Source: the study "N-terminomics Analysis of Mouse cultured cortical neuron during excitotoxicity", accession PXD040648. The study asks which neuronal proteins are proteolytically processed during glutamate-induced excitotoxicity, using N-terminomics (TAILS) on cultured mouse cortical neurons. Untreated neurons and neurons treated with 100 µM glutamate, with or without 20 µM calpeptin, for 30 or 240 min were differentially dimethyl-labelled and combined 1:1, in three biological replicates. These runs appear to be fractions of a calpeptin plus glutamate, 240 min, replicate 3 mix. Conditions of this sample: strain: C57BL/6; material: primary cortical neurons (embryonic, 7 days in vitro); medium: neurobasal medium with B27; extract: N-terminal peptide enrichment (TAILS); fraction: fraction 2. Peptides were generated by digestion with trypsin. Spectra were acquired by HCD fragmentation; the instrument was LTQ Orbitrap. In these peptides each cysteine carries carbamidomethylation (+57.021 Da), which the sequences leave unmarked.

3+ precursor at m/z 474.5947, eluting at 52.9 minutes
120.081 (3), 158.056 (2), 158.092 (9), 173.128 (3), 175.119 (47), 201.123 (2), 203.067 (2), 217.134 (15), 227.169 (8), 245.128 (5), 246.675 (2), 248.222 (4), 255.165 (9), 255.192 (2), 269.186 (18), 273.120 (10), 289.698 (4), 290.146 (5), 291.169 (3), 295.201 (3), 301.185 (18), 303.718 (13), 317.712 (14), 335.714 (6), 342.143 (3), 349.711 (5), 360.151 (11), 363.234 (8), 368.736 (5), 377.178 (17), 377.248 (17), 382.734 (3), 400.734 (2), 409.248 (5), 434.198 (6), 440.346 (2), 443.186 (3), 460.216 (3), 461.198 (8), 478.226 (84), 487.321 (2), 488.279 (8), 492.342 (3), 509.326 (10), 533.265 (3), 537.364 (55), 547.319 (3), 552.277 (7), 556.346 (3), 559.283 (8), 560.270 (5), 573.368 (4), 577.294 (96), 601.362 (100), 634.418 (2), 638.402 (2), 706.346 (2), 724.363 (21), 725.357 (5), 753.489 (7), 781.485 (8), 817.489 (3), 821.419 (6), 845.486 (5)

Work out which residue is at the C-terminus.
R = arginine.

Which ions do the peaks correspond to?
175.119 y1 +R; 290.146 y2 +D; 377.178 y3 +S; 478.226 y4 +T; 577.294 y5 +V; 724.363 y6 +F; 821.419 y7 +P; 487.321 b3 +[+32.0564]-M[+15.9949]K[+32.0564]F; 601.362 b4 +N; 301.185 b4++; 349.711 b5++ +P; 845.486 b6 +F; 158.092 y1-NH3; 273.120 y2-NH3; 360.151 y3-NH3; 460.216 y4-H2O; 461.198 y4-NH3; 559.283 y5-H2O; 560.270 y5-NH3; 706.346 y6-H2O; 537.364 b4-CH4SO; 634.418 b5-CH4SO; 781.485 b6-CH4SO; 573.368 a4; 817.489 a6; 173.128 internal VT-CO; 201.123 internal VT; 203.067 internal SD; 217.134 internal PF-CO; 245.128 internal PF; 120.081 Imm-F

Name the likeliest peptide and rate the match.
[+32.0564]-M[+15.9949]K[+32.0564]FNPFVTSDR (0.90)

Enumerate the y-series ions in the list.
y1, y2, y3, y4, y5, y6 and y7.